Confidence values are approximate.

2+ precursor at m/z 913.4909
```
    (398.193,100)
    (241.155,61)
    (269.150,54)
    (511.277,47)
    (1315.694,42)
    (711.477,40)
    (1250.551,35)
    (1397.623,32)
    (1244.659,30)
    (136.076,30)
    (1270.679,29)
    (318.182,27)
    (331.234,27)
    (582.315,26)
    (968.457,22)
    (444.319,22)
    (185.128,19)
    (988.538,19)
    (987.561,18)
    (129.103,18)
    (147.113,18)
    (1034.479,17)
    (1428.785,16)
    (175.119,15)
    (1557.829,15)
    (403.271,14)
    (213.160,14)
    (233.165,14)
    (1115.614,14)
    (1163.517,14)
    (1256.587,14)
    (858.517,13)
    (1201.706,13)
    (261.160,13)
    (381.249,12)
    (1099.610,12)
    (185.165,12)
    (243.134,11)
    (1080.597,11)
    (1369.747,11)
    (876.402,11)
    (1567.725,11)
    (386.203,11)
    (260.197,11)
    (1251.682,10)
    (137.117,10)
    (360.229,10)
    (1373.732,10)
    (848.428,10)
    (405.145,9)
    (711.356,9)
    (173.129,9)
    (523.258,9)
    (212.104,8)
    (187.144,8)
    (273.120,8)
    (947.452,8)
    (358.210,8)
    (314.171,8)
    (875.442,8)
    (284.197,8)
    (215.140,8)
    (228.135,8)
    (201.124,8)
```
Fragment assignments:
y(1)-H2O	129.103
y(1)	147.113
internal IA	185.128
internal IE-CO	215.140
a(2)	241.155
internal IE	243.134
y(2)	260.197
b(2)	269.150
internal GII	284.197
internal EIA	314.171
y(3)	331.234
internal PGII	381.249
b(3)	398.193
internal QEM(+15.99)	405.145
y(4)	444.319
b(4)	511.277
b(5)	582.315
b(6)	711.356
y(7)	711.477
y(8)	858.517
b(8)	968.457
y(9)	987.561
y(10)	1115.614
y(11)	1244.659
y(12)	1315.694
y(13)	1428.785
y(14)	1557.829
ID: (+26.02)-EIEIAEQEM(+15.99)PGIIALK [90%]
Modifications: an acetaldehyde adduct on the N-terminus and oxidation on M9; Calculated mass: 1824.9543 Da; Mass error: +7.1 ppm; Matched intensity: 57%; Bonds covered: 12 of 15; Organism: Drosophila melanogaster; Measured neutral mass: 1824.967 Da; Order not shown by the fragments: E1-I2, P10-I12

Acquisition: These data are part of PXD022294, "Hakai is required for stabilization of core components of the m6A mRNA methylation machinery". The sample material stems from Drosophila melanogaster. Conditions of this sample: strain: S2R+; material: cells; silac mix: Hakai knockdown (heavy) vs lacZ control knockdown (light), forward. The digestion used trypsin. Spectra were acquired by HCD fragmentation; the instrument was Q Exactive Plus.